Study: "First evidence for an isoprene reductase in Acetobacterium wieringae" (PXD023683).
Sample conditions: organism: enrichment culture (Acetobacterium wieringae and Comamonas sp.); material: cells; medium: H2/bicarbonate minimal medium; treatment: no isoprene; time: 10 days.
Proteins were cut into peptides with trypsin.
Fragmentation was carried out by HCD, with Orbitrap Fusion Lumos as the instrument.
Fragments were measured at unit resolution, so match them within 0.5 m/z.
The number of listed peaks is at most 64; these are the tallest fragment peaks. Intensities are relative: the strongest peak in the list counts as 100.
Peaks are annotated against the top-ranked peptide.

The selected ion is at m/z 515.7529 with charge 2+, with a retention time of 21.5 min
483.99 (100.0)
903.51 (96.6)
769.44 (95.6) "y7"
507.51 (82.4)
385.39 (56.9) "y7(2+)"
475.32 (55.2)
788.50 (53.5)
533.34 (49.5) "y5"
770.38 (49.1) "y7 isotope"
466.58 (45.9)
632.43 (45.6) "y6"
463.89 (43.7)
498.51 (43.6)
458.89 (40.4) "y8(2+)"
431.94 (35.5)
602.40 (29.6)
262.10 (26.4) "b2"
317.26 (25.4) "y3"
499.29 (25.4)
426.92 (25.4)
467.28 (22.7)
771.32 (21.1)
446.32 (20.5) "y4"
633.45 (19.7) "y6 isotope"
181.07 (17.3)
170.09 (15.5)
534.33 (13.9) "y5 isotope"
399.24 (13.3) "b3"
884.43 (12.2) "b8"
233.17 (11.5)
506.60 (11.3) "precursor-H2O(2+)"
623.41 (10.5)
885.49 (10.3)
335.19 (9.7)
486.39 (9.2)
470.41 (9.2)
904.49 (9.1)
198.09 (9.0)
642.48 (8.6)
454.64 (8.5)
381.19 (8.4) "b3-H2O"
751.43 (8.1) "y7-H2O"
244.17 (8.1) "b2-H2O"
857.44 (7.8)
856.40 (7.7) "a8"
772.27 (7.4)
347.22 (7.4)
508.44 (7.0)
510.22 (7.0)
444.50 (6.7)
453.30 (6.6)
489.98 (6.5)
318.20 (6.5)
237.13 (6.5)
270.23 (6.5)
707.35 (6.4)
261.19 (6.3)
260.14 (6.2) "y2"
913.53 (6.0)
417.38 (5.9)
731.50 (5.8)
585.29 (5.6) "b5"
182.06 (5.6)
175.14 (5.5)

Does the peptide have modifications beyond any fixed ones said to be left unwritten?
Yes. What should be reported: oxidation on M2.

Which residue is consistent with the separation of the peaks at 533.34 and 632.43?
The distance between the peaks is 99.09, which fits the residue mass of valine (V), 99.07.

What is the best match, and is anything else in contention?
NM[Oxidation]HVSEGLK
Probability correct: 0.99

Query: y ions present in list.
y2, y3, y4, y5, y6, y7 and y8.

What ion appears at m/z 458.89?
The ion y8(2+) accounts for m/z 458.89: the last 8 residues (MHVSEGLK), charge 2+.

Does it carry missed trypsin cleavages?
There are none.

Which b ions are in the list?
b2, b3, b5 and b8.